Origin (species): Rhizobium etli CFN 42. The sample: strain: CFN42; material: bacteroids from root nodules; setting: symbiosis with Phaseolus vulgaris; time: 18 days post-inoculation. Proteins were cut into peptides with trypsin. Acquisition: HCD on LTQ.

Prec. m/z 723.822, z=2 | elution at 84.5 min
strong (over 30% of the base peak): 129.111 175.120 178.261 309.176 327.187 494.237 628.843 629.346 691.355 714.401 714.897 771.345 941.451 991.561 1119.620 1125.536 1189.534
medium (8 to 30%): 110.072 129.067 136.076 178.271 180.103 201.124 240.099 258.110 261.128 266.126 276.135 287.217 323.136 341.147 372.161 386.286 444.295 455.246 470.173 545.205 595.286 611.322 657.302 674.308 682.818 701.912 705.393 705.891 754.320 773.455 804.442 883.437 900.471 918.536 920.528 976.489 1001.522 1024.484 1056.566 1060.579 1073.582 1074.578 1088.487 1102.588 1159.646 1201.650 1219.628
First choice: EQTM[Oxidation]GINYGFDR
Confidence: 0.99
PTMs: oxidation on M4 | Molecular formula: C61H91N17O22S | Monoisotopic mass: 1445.6245 Da | Explained intensity: 32% | Bonds covered: 7 of 11 | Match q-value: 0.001
Assigned peaks:
y1 175.120
y4 494.237
y5 657.302
y6 771.345
y8 941.451
y9 1088.487
y10 1189.534
b2 258.110
y6-NH3 754.320
y9-CH4SO 1024.484
y10-CH4SO 1125.536
b2-H2O 240.099
b3-H2O 341.147
b5-H2O 545.205
Y immonium 136.076